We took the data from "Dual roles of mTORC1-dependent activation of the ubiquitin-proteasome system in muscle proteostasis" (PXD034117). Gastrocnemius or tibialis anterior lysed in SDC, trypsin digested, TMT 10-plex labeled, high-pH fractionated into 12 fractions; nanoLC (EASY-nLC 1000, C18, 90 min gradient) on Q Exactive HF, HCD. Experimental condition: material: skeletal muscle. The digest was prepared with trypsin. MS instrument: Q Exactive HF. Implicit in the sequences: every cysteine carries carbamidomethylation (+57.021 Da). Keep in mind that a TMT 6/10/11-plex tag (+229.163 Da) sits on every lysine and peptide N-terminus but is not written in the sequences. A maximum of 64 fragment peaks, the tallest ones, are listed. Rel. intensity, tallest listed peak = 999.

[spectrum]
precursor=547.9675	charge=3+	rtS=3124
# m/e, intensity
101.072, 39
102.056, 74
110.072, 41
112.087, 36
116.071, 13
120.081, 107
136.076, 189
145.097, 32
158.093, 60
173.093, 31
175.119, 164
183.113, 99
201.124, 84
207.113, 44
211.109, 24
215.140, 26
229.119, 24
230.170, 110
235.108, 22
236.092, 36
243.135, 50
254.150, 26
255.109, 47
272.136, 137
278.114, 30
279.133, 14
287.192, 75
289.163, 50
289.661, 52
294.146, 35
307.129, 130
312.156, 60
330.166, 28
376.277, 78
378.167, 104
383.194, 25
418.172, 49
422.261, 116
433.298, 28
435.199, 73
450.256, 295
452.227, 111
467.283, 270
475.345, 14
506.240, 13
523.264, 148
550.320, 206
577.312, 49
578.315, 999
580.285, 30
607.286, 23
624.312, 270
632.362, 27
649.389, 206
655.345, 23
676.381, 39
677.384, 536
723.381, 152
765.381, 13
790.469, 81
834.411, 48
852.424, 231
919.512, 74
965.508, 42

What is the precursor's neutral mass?
Evaluating 3 × (m/z − 1.00728) gives 1640.881 Da.

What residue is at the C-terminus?
Arginine (R).

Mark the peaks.
- 101.072: Imm-Q
- 102.056: Imm-E
- 112.087: Imm-R-NH3
- 136.076: Imm-Y
- 145.097: internal-TA-CO
- 158.093: y1-NH3
- 173.093: internal-TA
- 175.119: y1
- 183.113: internal-VT-H2O
- 201.124: internal-VT
- 207.113: internal-AY-CO
- 211.109: internal-EV-H2O
- 215.140: internal-IE-CO
- 229.119: internal-EV
- 230.170: whole tag
- 235.108: internal-AY
- 243.135: internal-IE
- 272.136: y2-NH3
- 278.114: internal-YN
- 287.192: b1
- 289.163: y2
- 312.156: internal-EVT-H2O
- 330.166: internal-EVT
- 422.261: a2
- 435.199: y3-NH3
- 450.256: b2
- 452.227: y3
- 506.240: y4-NH3
- 523.264: y4
- 550.320: a3
- 578.315: b3
- 607.286: y5-NH3
- 624.312: y5
- 649.389: a4
- 677.384: b4
- 723.381: y6
- 790.469: b5
- 834.411: y7-H2O
- 852.424: y7
- 919.512: b6
- 965.508: y8

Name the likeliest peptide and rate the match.
GYQVIEVTAYNR (confidence 99%)